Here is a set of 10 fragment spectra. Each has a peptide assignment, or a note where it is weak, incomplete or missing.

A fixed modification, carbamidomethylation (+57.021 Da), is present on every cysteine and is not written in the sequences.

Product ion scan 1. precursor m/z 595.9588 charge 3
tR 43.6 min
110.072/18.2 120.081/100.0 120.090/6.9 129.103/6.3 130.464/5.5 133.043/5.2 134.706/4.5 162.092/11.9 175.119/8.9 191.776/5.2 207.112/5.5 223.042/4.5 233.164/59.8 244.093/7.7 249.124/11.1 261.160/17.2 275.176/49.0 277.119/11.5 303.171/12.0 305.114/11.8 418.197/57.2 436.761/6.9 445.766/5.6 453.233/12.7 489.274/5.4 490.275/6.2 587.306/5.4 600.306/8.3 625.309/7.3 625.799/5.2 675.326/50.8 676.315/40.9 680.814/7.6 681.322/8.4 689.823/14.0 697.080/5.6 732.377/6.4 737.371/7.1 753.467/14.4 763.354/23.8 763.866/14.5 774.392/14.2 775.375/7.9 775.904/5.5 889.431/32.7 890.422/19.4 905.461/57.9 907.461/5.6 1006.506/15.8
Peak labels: 175.119 is y1 +R | 600.306 is y4 +VYY | 737.371 is y5 +H | 905.461 is y7 +PA | 453.233 is y7 2+ | 1006.506 is y8 +T | 625.309 is y10 2+ +N(+0.98)Q | 689.823 is y11 2+ +E | 763.354 is y12 2+ +F | 261.160 is b2 +FL | 680.814 is y11-H2O 2+ | 233.164 is a2 | 244.093 is N(+0.98)Q internal | 249.124 is FE-CO internal | 277.119 is FE internal | 110.072 is immonium H | 120.081 is immonium F
Candidates:
- FLFEN(+0.98)QTPAHVYYR: 0.85
- FLFENQ(+0.98)TPAHVYYR: 0.15
Localization is not certain.
Modified residues: deamidation on N5; Share of listed intensity explained: 47%; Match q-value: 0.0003; Source protein: U2 snRNP-associated SURP motif-containing protein (U2SURP, O15042); Position in protein: 461-474; Organism: Homo sapiens

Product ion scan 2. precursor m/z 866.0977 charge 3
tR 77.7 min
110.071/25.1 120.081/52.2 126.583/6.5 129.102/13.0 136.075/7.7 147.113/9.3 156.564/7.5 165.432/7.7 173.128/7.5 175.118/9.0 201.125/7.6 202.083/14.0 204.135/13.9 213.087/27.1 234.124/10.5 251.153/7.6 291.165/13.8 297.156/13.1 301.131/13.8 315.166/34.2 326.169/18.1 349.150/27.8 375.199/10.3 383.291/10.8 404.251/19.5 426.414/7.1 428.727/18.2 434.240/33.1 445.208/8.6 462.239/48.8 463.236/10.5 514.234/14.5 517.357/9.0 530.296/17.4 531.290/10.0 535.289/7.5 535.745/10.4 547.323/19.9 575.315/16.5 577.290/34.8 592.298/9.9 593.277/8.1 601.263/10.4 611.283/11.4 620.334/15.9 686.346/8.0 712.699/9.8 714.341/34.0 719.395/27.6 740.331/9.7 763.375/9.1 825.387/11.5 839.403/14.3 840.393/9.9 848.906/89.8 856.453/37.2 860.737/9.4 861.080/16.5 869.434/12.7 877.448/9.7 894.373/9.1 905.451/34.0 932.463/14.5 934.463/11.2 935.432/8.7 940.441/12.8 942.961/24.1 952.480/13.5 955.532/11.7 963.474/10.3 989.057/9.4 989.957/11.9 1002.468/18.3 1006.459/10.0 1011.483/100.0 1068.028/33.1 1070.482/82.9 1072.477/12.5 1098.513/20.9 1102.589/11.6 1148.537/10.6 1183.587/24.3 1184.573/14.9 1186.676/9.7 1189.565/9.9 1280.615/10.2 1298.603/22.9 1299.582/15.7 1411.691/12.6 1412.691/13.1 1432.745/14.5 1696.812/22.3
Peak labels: 175.118 is y1 +R | 577.290 is y5 | 1070.482 is y10 | 535.745 is y10 2+ | 1183.587 is y11 +L | 592.298 is y11 2+ | 1298.603 is y12 +D | 1411.691 is y13 +I | 1696.812 is y16 +PGM | 848.906 is y16 2+ | 905.451 is y17 2+ +L | 1011.483 is y19 2+ +PD | 201.125 is b2 +LS | 315.166 is b3 +N | 462.239 is b4 +F | 575.315 is b5 +L | 1068.028 is b20 2+ | 840.393 is y16-NH3 2+ | 1002.468 is y19-H2O 2+ | 1189.565 is y22-H2O 2+ | 297.156 is b3-H2O | 445.208 is b4-NH3 | 173.128 is a2 | 434.240 is a4 | 547.323 is a5 | 202.083 is SN internal | 213.087 is PD internal | 349.150 is SNF internal | 514.234 is PGMID internal | 110.071 is immonium H | 120.081 is immonium F | 1412.691 is y13 isotope
Candidates:
- LSNFLPDLPGMIDLPGSHDN(+0.98)SSLR: 0.90
Modified residues: deamidation on N20; Share of listed intensity explained: 53%; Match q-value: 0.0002; Source protein: Mediator of RNA polymerase II transcription subunit 19 (MED19, A0JLT2); Position in protein: 105-128; Organism: Homo sapiens

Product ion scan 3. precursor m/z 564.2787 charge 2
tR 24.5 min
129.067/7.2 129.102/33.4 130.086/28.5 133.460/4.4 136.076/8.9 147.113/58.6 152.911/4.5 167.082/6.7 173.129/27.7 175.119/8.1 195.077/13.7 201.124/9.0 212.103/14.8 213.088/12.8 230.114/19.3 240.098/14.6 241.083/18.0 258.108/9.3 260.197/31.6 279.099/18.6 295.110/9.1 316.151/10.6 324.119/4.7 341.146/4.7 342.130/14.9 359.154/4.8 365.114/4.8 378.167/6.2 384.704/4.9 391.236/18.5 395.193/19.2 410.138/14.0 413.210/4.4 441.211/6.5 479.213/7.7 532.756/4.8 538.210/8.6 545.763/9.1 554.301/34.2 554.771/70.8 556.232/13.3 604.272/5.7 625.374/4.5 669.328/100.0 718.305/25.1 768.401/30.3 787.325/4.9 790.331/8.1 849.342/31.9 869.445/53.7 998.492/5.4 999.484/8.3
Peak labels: 147.113 is y1 +K | 260.197 is y2 +I | 391.236 is y3 +M | 554.301 is y4 +Y | 669.328 is y5 +D | 768.401 is y6 +V | 384.704 is y6 2+ | 869.445 is y7 +T | 998.492 is y8 +E | 258.108 is b2 +QE | 359.154 is b3 +T | 129.102 is y1-H2O | 130.086 is y1-NH3 | 240.098 is b2-H2O | 241.083 is b2-NH3 | 341.146 is b3-H2O | 342.130 is b3-NH3 | 556.232 is b5-NH3 | 718.305 is b6-H2O | 849.342 is b7-H2O | 230.114 is a2 | 554.771 is precursor-H2O 2+ | 173.129 is TV-CO internal | 201.124 is TV internal | 279.099 is DY internal | 295.110 is YM internal | 316.151 is TVD internal | 378.167 is VDY internal | 410.138 is DYM internal | 479.213 is TVDY internal | 136.076 is immonium Y
Candidates:
- QETVDYMIK with an M+1 precursor: 0.99
Modified residues: none; Share of listed intensity explained: 82%; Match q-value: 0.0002; Source protein: OTU domain-containing protein 3 (OTUD3, Q5T2D3); Position in protein: 97-105; Organism: Homo sapiens

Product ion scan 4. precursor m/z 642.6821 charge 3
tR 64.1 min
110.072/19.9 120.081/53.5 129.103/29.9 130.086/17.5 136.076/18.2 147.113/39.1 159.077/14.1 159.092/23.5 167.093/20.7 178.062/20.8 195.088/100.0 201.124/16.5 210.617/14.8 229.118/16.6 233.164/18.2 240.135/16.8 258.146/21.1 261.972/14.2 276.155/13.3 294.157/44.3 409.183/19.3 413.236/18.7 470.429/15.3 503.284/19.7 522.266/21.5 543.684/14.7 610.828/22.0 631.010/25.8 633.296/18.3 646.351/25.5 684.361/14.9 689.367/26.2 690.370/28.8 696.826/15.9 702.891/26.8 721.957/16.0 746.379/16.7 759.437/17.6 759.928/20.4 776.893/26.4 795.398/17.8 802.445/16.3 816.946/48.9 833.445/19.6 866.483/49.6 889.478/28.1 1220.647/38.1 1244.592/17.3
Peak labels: 147.113 is y1 +K | 276.155 is y2 +E | 1220.647 is y11 | 610.828 is y11 2+ | 646.351 is y12 2+ +A | 702.891 is y13 2+ +L | 759.437 is y14 2+ +I | 816.946 is y15 2+ +D | 866.483 is y16 2+ +V | 195.088 is b2 +GH | 294.157 is b3 +V | 409.183 is b4 +D | 522.266 is b5 +I | 129.103 is y1-H2O | 130.086 is y1-NH3 | 258.146 is y2-H2O | 689.367 is b13-H2O 2+ | 167.093 is a2 | 201.124 is TV internal | 229.118 is DI internal | 110.072 is immonium H
Candidates:
- GHVDILAPTVQELAALEK + a sodium ion in place of a proton (+21.982 Da) (site open): 0.40
- other: 0.60

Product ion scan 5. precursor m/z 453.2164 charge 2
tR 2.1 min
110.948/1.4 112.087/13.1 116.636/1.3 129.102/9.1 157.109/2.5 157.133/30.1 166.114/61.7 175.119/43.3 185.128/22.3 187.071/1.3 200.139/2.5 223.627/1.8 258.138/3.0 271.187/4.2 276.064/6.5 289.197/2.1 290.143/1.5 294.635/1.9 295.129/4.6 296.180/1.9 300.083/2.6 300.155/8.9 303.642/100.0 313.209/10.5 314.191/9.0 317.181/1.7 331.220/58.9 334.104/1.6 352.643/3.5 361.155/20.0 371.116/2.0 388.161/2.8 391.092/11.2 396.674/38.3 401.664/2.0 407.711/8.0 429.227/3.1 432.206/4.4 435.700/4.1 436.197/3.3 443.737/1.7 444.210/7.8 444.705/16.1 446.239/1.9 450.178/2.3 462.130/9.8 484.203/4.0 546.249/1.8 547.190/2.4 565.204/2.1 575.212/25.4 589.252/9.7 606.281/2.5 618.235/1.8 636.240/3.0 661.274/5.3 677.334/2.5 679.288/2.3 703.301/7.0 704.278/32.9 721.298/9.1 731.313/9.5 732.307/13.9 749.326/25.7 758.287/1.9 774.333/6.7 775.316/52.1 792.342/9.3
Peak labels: 175.119 is y1 +R | 331.220 is y2 +R | 606.281 is y4 +CD | 303.642 is y4 2+ | 721.298 is y5 +D | 361.155 is y5 2+ | 792.342 is y6 +A | 396.674 is y6 2+ | 185.128 is b2 +IA | 300.155 is b3 +D | 575.212 is b5 +CD | 731.313 is b6 +R | 157.109 is y1-H2O | 313.209 is y2-H2O | 314.191 is y2-NH3 | 589.252 is y4-NH3 | 294.635 is y4-H2O 2+ | 295.129 is y4-NH3 2+ | 704.278 is y5-NH3 | 352.643 is y5-NH3 2+ | 774.333 is y6-H2O | 775.316 is y6-NH3 | 388.161 is y6-NH3 2+ | 157.133 is a2 | 444.210 is precursor-H2O 2+ | 444.705 is precursor-NH3 2+ | 187.071 is AD internal | 276.064 is DC internal | 391.092 is DCD internal | 462.130 is ADCD internal | 547.190 is DCDR internal | 112.087 is immonium R-NH3
Candidates:
- IADCDRR: 0.99
Modified residues: only the fixed ones; Share of listed intensity explained: 74%; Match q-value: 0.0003; Source protein: Putative RNA-binding protein Luc7-like 2 (LUC7L2, Q9Y383); Position in protein: 94-100; Organism: Homo sapiens; Specificity: one end was not made by the enzyme

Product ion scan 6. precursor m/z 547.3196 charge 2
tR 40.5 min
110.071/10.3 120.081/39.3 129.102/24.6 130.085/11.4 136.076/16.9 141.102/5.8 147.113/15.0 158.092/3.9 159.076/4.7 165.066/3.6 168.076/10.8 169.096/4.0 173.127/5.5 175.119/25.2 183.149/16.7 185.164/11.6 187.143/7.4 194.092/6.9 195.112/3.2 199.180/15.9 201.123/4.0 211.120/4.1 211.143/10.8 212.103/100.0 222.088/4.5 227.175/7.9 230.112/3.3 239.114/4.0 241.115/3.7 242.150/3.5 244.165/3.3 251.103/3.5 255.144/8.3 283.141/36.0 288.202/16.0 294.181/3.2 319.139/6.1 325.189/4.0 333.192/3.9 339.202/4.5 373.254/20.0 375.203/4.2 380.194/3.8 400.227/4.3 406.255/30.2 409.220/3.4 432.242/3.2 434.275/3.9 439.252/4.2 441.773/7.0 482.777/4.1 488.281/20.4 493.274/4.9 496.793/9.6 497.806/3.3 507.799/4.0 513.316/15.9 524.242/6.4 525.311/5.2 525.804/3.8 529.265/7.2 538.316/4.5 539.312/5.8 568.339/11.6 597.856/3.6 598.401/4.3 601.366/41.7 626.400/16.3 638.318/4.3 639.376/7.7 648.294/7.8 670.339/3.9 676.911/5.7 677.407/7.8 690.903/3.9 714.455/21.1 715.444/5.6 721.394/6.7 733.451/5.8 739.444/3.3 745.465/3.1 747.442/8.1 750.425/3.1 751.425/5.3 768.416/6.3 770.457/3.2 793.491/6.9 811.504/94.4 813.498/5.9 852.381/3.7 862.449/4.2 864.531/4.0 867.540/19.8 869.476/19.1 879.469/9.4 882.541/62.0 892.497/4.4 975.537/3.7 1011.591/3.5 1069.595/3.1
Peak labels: 175.119 is y1 +R | 373.254 is y3 +VV | 488.281 is y4 +D | 601.366 is y5 +I | 714.455 is y6 +I | 811.504 is y7 +P | 406.255 is y7 2+ | 882.541 is y8 +A | 441.773 is y8 2+ | 212.103 is b3 +T(-18.01)GA | 283.141 is b4 +A | 380.194 is b5 +P | 493.274 is b6 +I | 721.394 is b8 +ID | 158.092 is y1-NH3 | 793.491 is y7-H2O | 864.531 is y8-H2O | 496.793 is y10-H2O 2+ | 194.092 is b3-H2O | 255.144 is a4 | 538.316 is precursor-H2O 2+ | 141.102 is AP-CO internal | 169.096 is AP internal | 183.149 is PI-CO internal | 199.180 is II-CO internal | 211.143 is PI internal | 227.175 is II internal | 439.252 is PIID internal
Candidates:
- T(-18.01)GAAPIIDVVR: 0.80
- other: 0.20

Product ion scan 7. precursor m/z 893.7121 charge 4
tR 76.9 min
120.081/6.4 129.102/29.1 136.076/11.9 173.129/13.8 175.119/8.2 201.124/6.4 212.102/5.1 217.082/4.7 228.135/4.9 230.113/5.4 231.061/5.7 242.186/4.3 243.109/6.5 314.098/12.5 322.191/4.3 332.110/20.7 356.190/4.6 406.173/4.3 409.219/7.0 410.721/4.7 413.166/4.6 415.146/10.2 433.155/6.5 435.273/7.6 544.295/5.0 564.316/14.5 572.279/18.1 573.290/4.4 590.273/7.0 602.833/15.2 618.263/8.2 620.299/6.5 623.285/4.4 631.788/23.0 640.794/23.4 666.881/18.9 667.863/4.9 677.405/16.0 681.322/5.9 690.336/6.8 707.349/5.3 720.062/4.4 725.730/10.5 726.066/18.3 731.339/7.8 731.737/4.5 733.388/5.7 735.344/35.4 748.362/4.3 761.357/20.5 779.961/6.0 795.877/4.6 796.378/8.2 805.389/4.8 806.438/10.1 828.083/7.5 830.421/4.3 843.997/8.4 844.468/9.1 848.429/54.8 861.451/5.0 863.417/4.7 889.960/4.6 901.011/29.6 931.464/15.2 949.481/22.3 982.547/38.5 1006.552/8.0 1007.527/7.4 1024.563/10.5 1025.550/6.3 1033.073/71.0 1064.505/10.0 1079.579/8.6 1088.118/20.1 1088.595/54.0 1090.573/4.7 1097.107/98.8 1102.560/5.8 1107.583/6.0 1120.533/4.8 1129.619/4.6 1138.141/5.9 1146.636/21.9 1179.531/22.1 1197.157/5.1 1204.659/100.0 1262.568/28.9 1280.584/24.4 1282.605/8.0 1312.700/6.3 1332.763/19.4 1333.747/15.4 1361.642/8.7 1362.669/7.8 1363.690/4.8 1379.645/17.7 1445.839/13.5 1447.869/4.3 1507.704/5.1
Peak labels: 175.119 is y1 +R | 322.191 is y2 +F | 435.273 is y3 +L | 564.316 is y4 +E | 677.405 is y5 +I | 806.438 is y6 +E | 1006.552 is y8 +LS | 1204.659 is y10 +PT | 602.833 is y10 2+ | 1332.763 is y11 +K | 666.881 is y11 2+ | 1445.839 is y12 +L | 779.961 is y13 2+ +L | 843.997 is y14 2+ +Q | 901.011 is y15 2+ +N | 982.547 is y16 2+ +Y | 1033.073 is y17 2+ +T | 1097.107 is y18 2+ +Q | 731.737 is y18 3+ | 1146.636 is y19 2+ +V | 1197.157 is y20 2+ +T | 409.219 is b4 | 572.279 is b5 +Y | 735.344 is b6 +Y | 848.429 is b7 +I | 949.481 is b8 +T | 1064.505 is b9 +N(+0.98) | 1179.531 is b10 +D | 590.273 is b10 2+ | 1280.584 is b11 +T | 640.794 is b11 2+ | 1379.645 is b12 +V | 690.336 is b12 2+ | 1507.704 is b13 +Q | 1120.533 is b19 2+ | 1090.573 is y9-NH3 | 1024.563 is y17-NH3 2+ | 1088.595 is y18-NH3 2+ | 1138.141 is y19-NH3 2+ | 830.421 is b7-H2O | 931.464 is b8-H2O | 1262.568 is b11-H2O | 631.788 is b11-H2O 2+ | 1361.642 is b12-H2O | 681.322 is b12-H2O 2+ | 795.877 is b14-H2O 2+ | 796.378 is b14-NH3 2+ | 707.349 is a6 | 173.129 is TV-CO internal | 201.124 is TV internal | 212.102 is QT-H2O internal | 217.082 is TN(+0.98) internal | 228.135 is VQ internal | 230.113 is QT internal | 231.061 is N(+0.98)D internal | 242.186 is LK internal | 243.109 is NQ internal | 314.098 is TN(+0.98)D-H2O internal | 332.110 is TN(+0.98)D internal | 406.173 is YNQ internal | 433.155 is TN(+0.98)DT internal | 120.081 is immonium F | 136.076 is immonium Y
Candidates:
- IASHYYITN(+0.98)DTVQTYNQLLKPTLSEIELFR: 0.98
Modified residues: deamidation on N9; Share of listed intensity explained: 78%; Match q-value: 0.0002; Source protein: U5 small nuclear ribonucleoprotein 200 kDa helicase (SNRNP200, O75643); Position in protein: 987-1016; Organism: Homo sapiens

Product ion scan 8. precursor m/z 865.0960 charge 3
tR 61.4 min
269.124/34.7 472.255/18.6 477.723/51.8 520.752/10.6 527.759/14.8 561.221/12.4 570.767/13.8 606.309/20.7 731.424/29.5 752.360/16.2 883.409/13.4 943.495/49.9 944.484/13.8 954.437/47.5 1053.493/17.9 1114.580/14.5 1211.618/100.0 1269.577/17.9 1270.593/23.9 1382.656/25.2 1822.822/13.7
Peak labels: 731.424 is y6 | 943.495 is y8 +PN(+0.98) | 472.255 is y8 2+ | 1114.580 is y10 +GN | 1211.618 is y11 +P | 606.309 is y11 2+ | 752.360 is b7 | 883.409 is b8 +M | 954.437 is b9 +A | 477.723 is b9 2+ | 1053.493 is b10 +V | 570.767 is b11 2+ +S | 1269.577 is b12 +E | 1382.656 is b13 +L | 520.752 is y9-NH3 2+ | 269.124 is PGN internal
Candidates:
- HGLEVSEMAVSELPGNPN(+0.98)AVWTVR: 0.90
Modified residues: deamidation on N18; Share of listed intensity explained: 86%; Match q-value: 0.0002; Source protein: Splicing factor 3B subunit 3 (SF3B3, Q15393); Position in protein: 440-463; Organism: Homo sapiens

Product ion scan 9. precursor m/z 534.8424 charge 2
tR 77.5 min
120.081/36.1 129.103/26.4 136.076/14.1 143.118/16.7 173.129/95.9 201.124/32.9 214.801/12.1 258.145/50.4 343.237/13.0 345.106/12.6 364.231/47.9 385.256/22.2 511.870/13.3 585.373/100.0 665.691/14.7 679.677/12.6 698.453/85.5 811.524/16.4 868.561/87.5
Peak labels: 385.256 is y3 +PLR | 585.373 is y5 +SL | 698.453 is y6 +L | 868.561 is y8 +GL | 201.124 is b2 +SL | 258.145 is b3 +G | 173.129 is a2
Candidates:
- SLGLLSLPLR: 0.99
Modified residues: none; Share of listed intensity explained: 67%; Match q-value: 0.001; Source protein: Josephin-2 (JOSD2, Q8TAC2); Position in protein: 113-122; Organism: Homo sapiens; Specificity: one end was not made by the enzyme

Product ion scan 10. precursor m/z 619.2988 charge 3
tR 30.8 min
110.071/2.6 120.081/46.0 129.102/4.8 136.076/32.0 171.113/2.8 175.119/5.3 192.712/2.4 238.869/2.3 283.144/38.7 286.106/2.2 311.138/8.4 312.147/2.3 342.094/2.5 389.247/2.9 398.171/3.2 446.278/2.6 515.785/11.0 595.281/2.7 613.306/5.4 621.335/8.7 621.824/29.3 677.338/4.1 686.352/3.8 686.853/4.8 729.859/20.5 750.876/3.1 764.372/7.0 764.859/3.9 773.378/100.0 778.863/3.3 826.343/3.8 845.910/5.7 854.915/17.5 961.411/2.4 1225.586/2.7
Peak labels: 175.119 is y1 +R | 389.247 is y3 +LT | 515.785 is y8 2+ | 621.824 is y10 2+ +PN(+0.98) | 686.352 is y11 2+ +E | 729.859 is y12 2+ +S | 773.378 is y13 2+ +S | 854.915 is y14 2+ +Y | 311.138 is b2 +FY | 398.171 is b3 +S | 677.338 is y11-H2O 2+ | 764.372 is y13-H2O 2+ | 764.859 is y13-NH3 2+ | 845.910 is y14-H2O 2+ | 283.144 is a2 | 120.081 is immonium F | 136.076 is immonium Y | 686.853 is y11 2+ isotope
Candidates:
- FYSSEPN(+0.98)NLREELTR: 0.95
Modified residues: deamidation on N7; Share of listed intensity explained: 86%; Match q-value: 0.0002; Source protein: Band 4.1-like protein 5 (EPB41L5, Q9HCM4); Position in protein: 122-136; Organism: Homo sapiens

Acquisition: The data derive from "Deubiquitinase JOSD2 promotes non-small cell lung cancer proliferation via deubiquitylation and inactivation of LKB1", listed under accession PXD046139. The material is from Homo sapiens. The sample: material: cell lysate affinity pull-down. The proteins were cleaved with trypsin. The peptide ions were fragmented by HCD; the mass spectrometer was Q Exactive Plus.